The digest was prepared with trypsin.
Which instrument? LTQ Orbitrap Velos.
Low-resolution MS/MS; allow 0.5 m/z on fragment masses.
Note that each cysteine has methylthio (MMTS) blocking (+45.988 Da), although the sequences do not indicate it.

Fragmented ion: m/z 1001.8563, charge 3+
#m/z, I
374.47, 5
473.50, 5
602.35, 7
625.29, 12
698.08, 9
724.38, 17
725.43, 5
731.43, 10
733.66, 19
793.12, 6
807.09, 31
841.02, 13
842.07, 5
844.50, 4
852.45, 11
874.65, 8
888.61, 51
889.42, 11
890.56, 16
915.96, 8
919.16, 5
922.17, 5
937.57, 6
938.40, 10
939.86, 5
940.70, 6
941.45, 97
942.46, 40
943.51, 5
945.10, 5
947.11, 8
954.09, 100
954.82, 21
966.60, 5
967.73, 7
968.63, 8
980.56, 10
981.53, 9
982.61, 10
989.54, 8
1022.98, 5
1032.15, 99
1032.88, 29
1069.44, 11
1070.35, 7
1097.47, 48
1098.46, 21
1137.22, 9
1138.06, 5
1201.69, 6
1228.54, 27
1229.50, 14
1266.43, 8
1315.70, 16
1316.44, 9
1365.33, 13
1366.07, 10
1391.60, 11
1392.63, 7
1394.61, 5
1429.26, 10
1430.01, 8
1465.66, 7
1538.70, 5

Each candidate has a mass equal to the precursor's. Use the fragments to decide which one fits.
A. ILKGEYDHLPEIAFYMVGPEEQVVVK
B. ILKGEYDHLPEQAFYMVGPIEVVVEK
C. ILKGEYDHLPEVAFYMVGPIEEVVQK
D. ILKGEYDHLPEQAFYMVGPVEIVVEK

C. A count of matched b and y ions gives 4 for A, 5 for B, 27 for C and 5 for D.

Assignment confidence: very high
Fragment assignments: {"602.35": "y5", "731.43": "y6", "941.45": "y8", "1097.47": "y10", "1228.54": "y11", "1391.60": "y12", "1538.70": "y13", "1069.44": "b9", "1394.61": "b12", "698.08": "b12^2+", "1465.66": "b13", "733.66": "b13^2+", "807.09": "b14^2+", "888.61": "b15^2+", "954.09": "b16^2+", "1032.15": "b18^2+", "1137.22": "b20^2+", "1201.69": "b21^2+", "1266.43": "b22^2+", "1315.70": "b23^2+", "1365.33": "b24^2+", "1429.26": "b25^2+", "938.40": "b8-18", "724.38": "b13-18^2+", "945.10": "b16-18^2+", "1022.98": "b18-18^2+", "942.46": "y8 isotope", "1070.35": "b9 isotope", "1098.46": "y10 isotope", "1229.50": "y11 isotope", "1392.63": "y12 isotope"}